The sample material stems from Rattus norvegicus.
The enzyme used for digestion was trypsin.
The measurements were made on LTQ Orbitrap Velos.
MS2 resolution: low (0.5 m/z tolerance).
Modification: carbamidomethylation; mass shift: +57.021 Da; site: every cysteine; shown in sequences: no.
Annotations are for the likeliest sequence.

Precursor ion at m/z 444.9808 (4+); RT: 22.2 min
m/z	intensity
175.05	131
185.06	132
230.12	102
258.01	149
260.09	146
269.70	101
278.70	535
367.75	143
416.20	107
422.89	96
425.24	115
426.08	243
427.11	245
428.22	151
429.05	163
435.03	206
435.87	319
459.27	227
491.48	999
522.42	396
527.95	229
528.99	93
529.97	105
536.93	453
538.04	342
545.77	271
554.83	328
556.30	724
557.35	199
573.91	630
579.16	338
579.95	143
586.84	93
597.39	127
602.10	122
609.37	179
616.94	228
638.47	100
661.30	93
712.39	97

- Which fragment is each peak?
  459.27 (y_4) | 556.30 (y_5) | 278.70 (y_5^2) | 522.42 (y_10^2) | 586.84 (y_11^2) | 367.75 (b_6^2) | 425.24 (b_7^2) | 554.83 (b_10^2) | 557.35 (y_5 M+1)

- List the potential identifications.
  {"FKLESEDGDSIPPSKK": 0.99}

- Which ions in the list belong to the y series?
  y4, y5, y10 and y11.